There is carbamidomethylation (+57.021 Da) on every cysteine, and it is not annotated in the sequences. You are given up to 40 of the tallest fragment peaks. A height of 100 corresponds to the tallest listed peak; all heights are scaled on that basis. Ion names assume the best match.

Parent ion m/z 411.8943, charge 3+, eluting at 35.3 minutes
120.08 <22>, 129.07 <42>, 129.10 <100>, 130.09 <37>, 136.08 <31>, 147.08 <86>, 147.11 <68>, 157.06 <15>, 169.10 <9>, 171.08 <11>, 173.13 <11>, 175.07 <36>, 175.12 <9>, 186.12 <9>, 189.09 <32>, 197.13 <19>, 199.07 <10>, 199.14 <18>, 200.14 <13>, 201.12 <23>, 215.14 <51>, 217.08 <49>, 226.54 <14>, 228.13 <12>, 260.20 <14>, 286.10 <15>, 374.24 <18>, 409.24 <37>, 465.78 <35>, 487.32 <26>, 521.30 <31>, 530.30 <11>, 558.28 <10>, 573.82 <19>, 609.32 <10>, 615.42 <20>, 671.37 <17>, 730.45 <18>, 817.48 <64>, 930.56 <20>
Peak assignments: y1-H2O at 129.10, a2 at 147.08, y1 at 147.11, y7 at 817.48, SE internal at 217.08, y7^2 at 409.24, y1-NH3 at 130.09, b2 at 175.07, y8^2 at 465.78, SE-CO internal at 189.09, y9-H2O^2 at 521.30, y4 at 487.32, LS internal at 201.12, y8 at 930.56, y5 at 615.42, y10^2 at 573.82, y6 at 730.45, y3 at 374.24, b3-H2O at 286.10, b2-H2O at 157.06, y2 at 260.20, LN-CO internal at 200.14, LN internal at 228.13, y9^2 at 530.30, LS-CO internal at 173.13, SE-H2O internal at 199.07
Call: SSELSDKLNIK (99%)
Mods: none | Formula: C52H92N14O20 | Theoretical neutral mass: 1232.6612 Da | Precursor error: -0.1 ppm | Explained intensity: 75% | Bonds covered: 10 of 10 | Protein match: ABC-type maltose transport systems, permease component (Ferpe_0982, H9UC49) | Residues: 549-559 | Taxon: Fervidobacterium pennivorans | Precursor neutral mass: 1232.661 Da

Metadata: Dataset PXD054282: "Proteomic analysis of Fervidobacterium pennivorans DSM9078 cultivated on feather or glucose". organism=Fervidobacterium pennivorans DSM 9078. Sample details: strain: DSM 9078; genome: CP003260. Protein cleavage by trypsin. Measurements were performed with Orbitrap Exploris 480 as the instrument.